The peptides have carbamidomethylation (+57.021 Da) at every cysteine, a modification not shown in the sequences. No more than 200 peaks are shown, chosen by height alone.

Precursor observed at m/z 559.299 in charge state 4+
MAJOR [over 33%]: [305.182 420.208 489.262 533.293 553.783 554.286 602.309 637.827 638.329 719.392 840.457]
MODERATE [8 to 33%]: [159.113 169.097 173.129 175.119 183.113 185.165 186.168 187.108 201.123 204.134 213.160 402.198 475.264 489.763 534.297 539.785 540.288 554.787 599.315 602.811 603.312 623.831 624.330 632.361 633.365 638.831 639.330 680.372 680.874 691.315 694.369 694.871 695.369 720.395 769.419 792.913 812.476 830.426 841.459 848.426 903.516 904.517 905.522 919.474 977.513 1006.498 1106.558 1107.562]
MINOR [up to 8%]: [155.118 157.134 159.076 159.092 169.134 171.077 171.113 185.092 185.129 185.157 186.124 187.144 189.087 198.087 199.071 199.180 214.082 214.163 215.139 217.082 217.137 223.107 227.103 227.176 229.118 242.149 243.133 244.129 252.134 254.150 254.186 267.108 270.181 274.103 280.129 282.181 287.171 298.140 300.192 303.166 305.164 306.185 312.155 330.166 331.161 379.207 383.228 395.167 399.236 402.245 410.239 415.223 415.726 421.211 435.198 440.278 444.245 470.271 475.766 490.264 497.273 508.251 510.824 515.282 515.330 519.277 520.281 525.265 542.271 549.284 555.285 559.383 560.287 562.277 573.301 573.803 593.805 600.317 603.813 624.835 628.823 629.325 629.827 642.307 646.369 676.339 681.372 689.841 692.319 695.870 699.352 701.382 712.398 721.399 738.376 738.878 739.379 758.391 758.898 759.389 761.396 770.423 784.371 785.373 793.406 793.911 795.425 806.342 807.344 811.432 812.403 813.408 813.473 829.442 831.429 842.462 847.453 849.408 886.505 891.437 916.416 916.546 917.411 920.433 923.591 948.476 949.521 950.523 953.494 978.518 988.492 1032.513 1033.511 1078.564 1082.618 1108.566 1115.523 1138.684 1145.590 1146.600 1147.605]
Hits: {"RLEAELGAHEPAIQSVLDTGK": "secure"}
Modified residues: none; Molecular formula: C96H160N28O33; Calculated mass: 2233.1703 Da; Share of listed intensity explained: 71%; Cleavages seen: 17 of 20; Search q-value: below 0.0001; Protein match: Spectrin alpha chain, non-erythrocytic 1 (sptan1, A0A8C4ER16); Protein positions: 1815-1835; Species: Dicentrarchus labrax; Residues whose order the peaks leave open: R1-E3, G20-K21
Assignments:
157.134 int. AI-CO
159.076 int. TG
169.097 int. PA
171.113 int. LG
185.129 int. AI
185.165 int. VL-CO
186.124 y2-H2O+
186.168 int. VL-CO 13C
187.108 y2-NH3+
189.087 int. DT-CO
199.071 int. DT-H2O
201.123 int. LD-CO
204.134 y2+
213.160 int. VL
214.163 int. VL 13C
215.139 int. LE-CO
217.082 int. DT
227.103 int. EP
229.118 int. LD
242.149 int. IQ
243.133 int. LE
267.108 int. HE
274.103 int. DTG
280.129 int. EPA-H2O
282.181 int. PAI
287.171 y3-H2O+
298.140 int. EPA
300.192 int. SVL
305.182 y3+
306.185 y3+ 13C
312.155 int. LDT-H2O
330.166 int. LDT
379.207 int. LGAH
395.167 int. GAHE
399.236 b3+
402.198 y4-H2O+
410.239 int. PAIQ
415.223 y8-H2O++
415.726 y8-H2O++ 13C
420.208 y4+
421.211 y4+ 13C
435.198 int. AHEP
470.271 b4+
489.262 b9++
489.763 b9++ 13C
490.264 b9++ 13C2
497.273 int. PAIQS
515.282 y5-H2O+
533.293 y5+
534.297 y5+ 13C
553.783 b10++
554.286 b10++ 13C
554.787 b10++ 13C2
555.285 b10++ 13C3
599.315 b5+
600.317 b5+ 13C
602.309 b11++
602.811 b11++ 13C
603.312 b11++ 13C2
603.813 b11++ 13C3
628.823 b12-H2O++
629.325 b12-H2O++ 13C
629.827 b12-H2O++ 13C2
632.361 y6+
633.365 y6+ 13C
637.827 b12++
638.329 b12++ 13C
638.831 b12++ 13C2
639.330 b12++ 13C3
694.369 b13++
694.871 b13++ 13C
695.369 b13++ 13C2
695.870 b13++ 13C3
701.382 y7-H2O+
712.398 b6+
719.392 y7+
720.395 y7+ 13C
721.399 y7+ 13C2
769.419 b7+
770.423 b7+ 13C
792.913 b15-H2O++
829.442 y8-H2O+
830.426 y8-NH3+
831.429 y8-NH3+ 13C
840.457 b8+
841.459 b8+ 13C
842.462 b8+ 13C2
847.453 y8+
949.521 a9+
950.523 a9+ 13C
977.513 b9+
978.518 b9+ 13C
1078.564 a10+
1106.558 b10+
1107.562 b10+ 13C
1108.566 b10+ 13C2

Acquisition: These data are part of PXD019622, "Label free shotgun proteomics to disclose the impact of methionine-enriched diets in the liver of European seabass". This sample is of Dicentrarchus labrax origin. Experimental condition: material: liver; time: 85 days of feeding. Proteins were cut into peptides with trypsin. These spectra were measured on Q Exactive.